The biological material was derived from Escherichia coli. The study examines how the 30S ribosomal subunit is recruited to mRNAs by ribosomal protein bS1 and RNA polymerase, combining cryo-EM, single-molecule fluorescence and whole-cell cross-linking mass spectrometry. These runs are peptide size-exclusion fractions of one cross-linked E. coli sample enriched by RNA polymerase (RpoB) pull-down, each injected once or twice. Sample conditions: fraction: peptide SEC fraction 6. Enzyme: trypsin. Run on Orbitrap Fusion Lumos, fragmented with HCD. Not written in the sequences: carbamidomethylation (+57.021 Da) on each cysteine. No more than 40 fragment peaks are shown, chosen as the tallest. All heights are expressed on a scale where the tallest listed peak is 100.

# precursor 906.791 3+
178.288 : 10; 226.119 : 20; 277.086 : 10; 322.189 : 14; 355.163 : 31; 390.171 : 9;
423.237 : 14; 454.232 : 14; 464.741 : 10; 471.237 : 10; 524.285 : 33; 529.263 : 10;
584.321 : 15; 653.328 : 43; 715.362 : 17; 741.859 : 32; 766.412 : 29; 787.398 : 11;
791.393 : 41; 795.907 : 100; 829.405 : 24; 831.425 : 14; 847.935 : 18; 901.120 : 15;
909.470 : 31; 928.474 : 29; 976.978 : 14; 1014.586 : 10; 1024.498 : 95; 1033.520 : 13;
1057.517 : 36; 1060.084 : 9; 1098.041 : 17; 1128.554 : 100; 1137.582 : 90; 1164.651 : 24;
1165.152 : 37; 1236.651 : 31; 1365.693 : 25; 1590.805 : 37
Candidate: AHYVLMNVEAPQEVIDE(me)LETTFR
Est. probability: 90%
Close rivals: none in contention
PTMs: methylation on E17; Chemical formula: C121H188N30O39S; Theoretical neutral mass: 2717.3371 Da; Bond coverage: 17 of 22; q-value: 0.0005; Protein's organism: Escherichia coli; Order not fixed by the main ion series: A1-V4, P11-Q12, F22-R23
Fragment matches: 226.12 internal PQ; 322.19 y2+; 355.16 internal PQE; 423.24 y3+; 454.23 internal PQEV; 464.74 b8++; 471.24 b4+; 524.29 y4+; 529.26 b9++; 584.32 b5+; 653.33 y5+; 715.36 b6+; 741.86 b13++; 766.41 y6+; 787.40 y13-NH3++; 791.39 b14++; 795.91 y13++; 829.41 b7+; 831.43 y14++; 847.94 b15++; 901.12 precursor-NH3+++; 909.47 y7+; 928.47 b8+; 976.98 b17++; 1024.50 y8+; 1033.52 b18++; 1057.52 b9+; 1098.04 b19++; 1128.55 b10+; 1137.58 y9+; 1236.65 y10+; 1365.69 y11+; 1590.81 y13+